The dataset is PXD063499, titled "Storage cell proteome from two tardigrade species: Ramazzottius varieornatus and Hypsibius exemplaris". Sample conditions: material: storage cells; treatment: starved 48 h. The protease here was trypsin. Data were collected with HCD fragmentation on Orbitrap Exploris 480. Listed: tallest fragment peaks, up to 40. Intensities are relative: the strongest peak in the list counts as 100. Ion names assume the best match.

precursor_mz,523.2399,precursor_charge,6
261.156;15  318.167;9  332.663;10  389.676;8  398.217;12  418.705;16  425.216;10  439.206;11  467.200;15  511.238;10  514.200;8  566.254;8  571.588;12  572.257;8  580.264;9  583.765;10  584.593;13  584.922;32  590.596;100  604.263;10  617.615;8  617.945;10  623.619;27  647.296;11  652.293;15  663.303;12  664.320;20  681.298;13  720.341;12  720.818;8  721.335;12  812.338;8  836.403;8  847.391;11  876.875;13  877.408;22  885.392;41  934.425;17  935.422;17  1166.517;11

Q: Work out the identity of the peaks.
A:
261.16	y(2)
398.22	y(3)
664.32	y(5)
332.66	y(5)++
836.40	y(7)
418.71	y(7)++
1166.52	y(11)
583.77	y(11)++
652.29	y(12)++
720.82	y(13)++
571.59	y(16)+++
885.39	y(17)++
590.60	y(17)+++
623.62	y(18)+++
647.30	y(19)+++
681.30	b(7)
389.68	b(8)++
877.41	b(9)
439.21	b(9)++
934.43	b(10)
511.24	b(11)++
876.88	y(17)-NH3++
935.42	b(10) isotope

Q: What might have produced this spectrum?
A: DVANHSGPVGSSSAVGGNTHHGSADATHEHNK
Confidence in the match: 99%